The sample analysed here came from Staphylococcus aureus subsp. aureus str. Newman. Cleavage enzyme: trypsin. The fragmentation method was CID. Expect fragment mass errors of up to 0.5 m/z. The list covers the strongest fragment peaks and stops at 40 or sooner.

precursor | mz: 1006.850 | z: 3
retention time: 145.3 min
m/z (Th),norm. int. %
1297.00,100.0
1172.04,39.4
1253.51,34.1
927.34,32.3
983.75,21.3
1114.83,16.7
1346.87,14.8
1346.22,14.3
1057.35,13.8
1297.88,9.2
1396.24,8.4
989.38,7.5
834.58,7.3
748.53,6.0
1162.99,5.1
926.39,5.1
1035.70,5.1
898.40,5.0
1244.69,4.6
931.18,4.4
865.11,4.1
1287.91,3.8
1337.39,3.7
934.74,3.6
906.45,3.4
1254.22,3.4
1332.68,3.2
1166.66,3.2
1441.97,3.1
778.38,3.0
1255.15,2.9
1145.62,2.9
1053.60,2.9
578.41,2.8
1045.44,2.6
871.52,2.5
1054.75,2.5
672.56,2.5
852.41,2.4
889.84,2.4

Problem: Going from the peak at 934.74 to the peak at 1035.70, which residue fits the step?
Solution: Spacing 100.96 -> threonine (T), residue mass 101.05.

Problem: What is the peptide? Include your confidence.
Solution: LDVVSYNDFLGQIIDQYTSVAVTGAHGK[+8.0142] (99%)

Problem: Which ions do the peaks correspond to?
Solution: 578.41 is y6 | 748.53 is y8 | 934.74 is y10 | 1035.70 is y11 | 1441.97 is y14 | 834.58 is y16^2+ | 927.34 is y18^2+ | 1057.35 is y20^2+ | 1114.83 is y21^2+ | 1253.51 is y23^2+ | 1297.00 is y24^2+ | 1346.22 is y25^2+ | 906.45 is b8 | 1053.60 is b9 | 1166.66 is b10 | 983.75 is y19^2+ or b17-H2O^2+ | 1172.04 is y22^2+ or b21^2+